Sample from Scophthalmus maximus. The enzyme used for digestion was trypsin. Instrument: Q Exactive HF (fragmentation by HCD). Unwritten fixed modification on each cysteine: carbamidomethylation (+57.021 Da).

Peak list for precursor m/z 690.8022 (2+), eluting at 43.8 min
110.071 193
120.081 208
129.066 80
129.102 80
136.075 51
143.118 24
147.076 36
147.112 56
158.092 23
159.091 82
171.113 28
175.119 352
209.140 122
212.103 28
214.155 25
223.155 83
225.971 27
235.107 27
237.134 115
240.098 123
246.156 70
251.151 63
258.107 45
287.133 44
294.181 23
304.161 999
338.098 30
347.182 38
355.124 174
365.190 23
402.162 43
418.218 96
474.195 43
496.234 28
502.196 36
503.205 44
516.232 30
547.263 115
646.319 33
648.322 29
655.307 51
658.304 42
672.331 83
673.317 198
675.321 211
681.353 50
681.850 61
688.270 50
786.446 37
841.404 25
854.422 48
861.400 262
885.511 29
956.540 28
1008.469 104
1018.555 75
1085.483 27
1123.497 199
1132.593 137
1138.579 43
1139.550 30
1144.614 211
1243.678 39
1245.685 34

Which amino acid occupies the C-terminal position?
Arginine, i.e. R.

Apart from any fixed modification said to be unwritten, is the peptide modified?
No, nothing to report.

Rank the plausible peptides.
EQDFWQEGWR
Chance of being right: 0.99

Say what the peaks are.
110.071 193 ?
120.081 208 imm. F
129.066 80 ?
129.102 80 ?
136.075 51 ?
143.118 24 ?
147.076 36 ?
147.112 56 ?
158.092 23 y1-NH3+
159.091 82 imm. W
171.113 28 ?
175.119 352 y1+
209.140 122 ?
212.103 28 ?
214.155 25 ?
223.155 83 ?
225.971 27 ?
235.107 27 ?
237.134 115 ?
240.098 123 b2-H2O+
246.156 70 ?
251.151 63 ?
258.107 45 b2+
287.133 44 ?
294.181 23 ?
304.161 999 ?
338.098 30 ?
347.182 38 ?
355.124 174 b3-H2O+
365.190 23 ?
402.162 43 ?
418.218 96 y3+
474.195 43 ?
496.234 28 ?
502.196 36 b4-H2O+
503.205 44 ?
516.232 30 ?
547.263 115 y4+
646.319 33 ?
648.322 29 ?
655.307 51 ?
658.304 42 ?
672.331 83 ?
673.317 198 ?
675.321 211 y5+
681.353 50 ?
681.850 61 ?
688.270 50 b5-H2O+
786.446 37 ?
841.404 25 ?
854.422 48 ?
861.400 262 y6+
885.511 29 ?
956.540 28 ?
1008.469 104 y7+
1018.555 75 ?
1085.483 27 ?
1123.497 199 y8+
1132.593 137 ?
1138.579 43 ?
1139.550 30 ?
1144.614 211 ?
1243.678 39 ?
1245.685 34 ?
Probable second peptide in the scan: HVGMAVAGLLADAR, charge 2, m/z 690.88; its peaks: b2+ 237.134, y2+ 246.156, b5+ 496.234, y8+ 786.446, y9+ 885.511, y12+ 1144.614, y13+ 1243.678